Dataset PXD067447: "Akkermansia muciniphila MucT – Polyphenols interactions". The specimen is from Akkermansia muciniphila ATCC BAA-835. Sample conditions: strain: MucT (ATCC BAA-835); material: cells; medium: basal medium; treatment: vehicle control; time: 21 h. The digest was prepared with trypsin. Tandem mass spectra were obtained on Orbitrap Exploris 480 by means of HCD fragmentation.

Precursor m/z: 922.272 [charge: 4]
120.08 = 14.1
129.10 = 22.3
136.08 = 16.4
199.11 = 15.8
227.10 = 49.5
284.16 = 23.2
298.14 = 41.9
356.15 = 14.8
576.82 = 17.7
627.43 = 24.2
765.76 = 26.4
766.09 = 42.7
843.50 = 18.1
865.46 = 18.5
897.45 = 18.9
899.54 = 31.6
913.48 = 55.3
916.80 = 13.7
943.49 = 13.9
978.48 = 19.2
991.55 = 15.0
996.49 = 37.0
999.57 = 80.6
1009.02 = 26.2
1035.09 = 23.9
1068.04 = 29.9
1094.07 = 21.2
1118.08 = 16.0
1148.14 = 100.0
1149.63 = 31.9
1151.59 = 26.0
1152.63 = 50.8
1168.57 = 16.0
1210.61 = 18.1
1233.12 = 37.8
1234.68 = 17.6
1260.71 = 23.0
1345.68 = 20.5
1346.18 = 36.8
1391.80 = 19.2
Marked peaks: 843.50 y9+, 899.54 y19++, 999.57 y21++, 1035.09 y22++, 1148.14 y24++, 765.76 y24+++, 991.55 b8+, 1391.80 b12+, 129.10 y1-H2O+, 1260.71 b11-H2O+, 298.14 int PEA, 120.08 imm F, 136.08 imm Y, 766.09 y24+++ M+1
Peptide: KITFPIYQSLSIPEAPCPGGLPHAVLIGANGKVVAK
Probability correct: 60%
Observed mass: 3685.059 Da